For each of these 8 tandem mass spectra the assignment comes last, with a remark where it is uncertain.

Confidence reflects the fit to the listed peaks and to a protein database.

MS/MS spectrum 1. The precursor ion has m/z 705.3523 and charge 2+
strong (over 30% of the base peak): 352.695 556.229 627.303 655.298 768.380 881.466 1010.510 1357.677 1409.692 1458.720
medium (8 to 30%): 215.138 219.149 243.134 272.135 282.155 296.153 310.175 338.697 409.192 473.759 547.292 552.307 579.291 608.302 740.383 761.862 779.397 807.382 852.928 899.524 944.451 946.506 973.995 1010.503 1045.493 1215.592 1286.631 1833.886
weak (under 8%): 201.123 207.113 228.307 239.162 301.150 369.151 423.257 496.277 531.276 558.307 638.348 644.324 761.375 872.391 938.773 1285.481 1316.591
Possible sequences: no confident match

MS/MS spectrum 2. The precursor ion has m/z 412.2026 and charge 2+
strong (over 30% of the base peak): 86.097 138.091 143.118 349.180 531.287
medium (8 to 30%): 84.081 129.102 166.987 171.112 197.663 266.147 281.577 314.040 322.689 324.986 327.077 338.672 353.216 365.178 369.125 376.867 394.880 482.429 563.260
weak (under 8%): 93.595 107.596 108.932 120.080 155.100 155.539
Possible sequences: no reliable match

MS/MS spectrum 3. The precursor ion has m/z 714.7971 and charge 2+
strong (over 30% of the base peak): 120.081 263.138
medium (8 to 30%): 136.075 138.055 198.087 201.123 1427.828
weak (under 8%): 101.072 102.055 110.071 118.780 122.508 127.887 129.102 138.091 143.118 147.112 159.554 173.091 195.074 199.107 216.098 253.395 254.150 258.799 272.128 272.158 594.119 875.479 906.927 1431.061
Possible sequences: unknown

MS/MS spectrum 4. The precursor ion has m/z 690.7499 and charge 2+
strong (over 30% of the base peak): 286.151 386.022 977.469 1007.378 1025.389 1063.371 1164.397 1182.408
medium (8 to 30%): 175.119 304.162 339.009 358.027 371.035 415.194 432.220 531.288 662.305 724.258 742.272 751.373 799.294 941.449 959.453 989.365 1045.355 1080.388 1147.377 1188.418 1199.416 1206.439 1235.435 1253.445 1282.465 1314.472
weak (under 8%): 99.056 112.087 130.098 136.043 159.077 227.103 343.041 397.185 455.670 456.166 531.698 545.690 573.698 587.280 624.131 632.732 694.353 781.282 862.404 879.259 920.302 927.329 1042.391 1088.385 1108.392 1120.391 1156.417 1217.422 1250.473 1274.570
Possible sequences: none found

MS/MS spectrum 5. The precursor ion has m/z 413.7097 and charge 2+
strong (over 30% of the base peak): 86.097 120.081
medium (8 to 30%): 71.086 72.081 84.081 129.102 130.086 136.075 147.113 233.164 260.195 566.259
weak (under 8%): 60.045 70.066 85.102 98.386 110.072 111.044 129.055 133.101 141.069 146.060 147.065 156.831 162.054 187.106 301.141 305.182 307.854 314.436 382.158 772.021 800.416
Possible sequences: no peptide assigned

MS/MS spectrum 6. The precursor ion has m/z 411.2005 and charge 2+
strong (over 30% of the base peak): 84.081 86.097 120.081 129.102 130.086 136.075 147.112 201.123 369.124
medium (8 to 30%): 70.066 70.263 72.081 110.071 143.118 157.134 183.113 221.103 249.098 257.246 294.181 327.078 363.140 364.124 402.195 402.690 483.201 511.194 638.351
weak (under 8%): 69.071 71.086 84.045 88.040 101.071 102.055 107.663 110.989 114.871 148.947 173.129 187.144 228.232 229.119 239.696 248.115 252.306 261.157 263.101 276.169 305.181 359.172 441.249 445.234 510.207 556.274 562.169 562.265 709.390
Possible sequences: none found

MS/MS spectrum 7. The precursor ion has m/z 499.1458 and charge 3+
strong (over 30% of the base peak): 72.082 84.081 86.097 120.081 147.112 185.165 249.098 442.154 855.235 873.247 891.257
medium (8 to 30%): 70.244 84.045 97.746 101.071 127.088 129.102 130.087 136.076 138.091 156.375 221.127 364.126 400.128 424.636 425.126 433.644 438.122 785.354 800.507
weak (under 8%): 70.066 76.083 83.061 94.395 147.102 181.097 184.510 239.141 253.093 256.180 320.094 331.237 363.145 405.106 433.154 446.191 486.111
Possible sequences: no confident match

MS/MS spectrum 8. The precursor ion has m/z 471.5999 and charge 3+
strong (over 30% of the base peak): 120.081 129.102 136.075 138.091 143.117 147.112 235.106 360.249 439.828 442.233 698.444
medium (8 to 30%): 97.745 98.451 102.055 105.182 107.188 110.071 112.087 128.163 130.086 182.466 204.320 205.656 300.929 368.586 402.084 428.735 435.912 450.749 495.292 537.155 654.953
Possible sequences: unidentified

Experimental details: Species: Flavobacterium johnsoniae. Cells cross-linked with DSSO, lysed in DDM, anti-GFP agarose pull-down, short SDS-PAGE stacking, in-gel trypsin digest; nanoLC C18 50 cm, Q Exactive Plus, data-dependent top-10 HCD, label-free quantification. For digestion, trypsin was used. Which instrument? Q Exactive Plus. Where isotope peaks gave a fragment's charge, it was converted to its singly charged m/z.